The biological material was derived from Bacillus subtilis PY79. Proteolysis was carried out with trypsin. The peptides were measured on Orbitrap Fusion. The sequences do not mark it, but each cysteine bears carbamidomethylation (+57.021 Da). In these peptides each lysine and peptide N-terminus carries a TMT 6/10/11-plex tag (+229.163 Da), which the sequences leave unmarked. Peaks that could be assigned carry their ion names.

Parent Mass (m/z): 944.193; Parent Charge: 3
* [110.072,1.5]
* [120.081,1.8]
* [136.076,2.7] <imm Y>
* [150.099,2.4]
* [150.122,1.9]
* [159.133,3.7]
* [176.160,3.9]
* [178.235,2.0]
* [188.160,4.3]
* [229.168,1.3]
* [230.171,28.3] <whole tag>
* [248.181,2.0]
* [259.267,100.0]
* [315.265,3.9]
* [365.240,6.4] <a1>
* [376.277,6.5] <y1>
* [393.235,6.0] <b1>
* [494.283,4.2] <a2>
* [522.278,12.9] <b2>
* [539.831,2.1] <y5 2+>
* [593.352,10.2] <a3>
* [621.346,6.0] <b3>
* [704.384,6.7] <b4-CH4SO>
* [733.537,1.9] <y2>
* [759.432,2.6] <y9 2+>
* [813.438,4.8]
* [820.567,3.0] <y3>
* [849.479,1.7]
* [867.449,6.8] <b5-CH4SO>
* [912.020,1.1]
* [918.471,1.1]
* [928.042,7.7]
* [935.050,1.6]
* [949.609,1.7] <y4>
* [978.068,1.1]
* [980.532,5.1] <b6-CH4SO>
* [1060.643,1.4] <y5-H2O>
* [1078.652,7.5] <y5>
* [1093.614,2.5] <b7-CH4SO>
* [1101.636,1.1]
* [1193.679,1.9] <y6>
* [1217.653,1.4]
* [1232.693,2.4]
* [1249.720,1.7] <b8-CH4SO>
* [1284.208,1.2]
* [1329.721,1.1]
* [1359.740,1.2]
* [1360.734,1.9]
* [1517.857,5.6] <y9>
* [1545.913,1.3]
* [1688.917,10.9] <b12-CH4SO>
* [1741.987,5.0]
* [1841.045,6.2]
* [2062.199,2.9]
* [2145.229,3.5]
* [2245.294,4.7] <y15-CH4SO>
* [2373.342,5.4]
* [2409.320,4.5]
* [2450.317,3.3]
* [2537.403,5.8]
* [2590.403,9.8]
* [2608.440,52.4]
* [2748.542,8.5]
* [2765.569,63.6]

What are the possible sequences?
YEVM[Oxidation]YIIRPNIDEESKK, 0.99

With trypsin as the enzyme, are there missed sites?
The sequence shows 1: after K16.

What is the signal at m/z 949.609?
You are looking at y4 at m/z 949.609, which corresponds to the last 4 residues (ESKK), charge 1+.

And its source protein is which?
Small ribosomal subunit protein bS6 (rpsF, P21468), residues 4 to 20.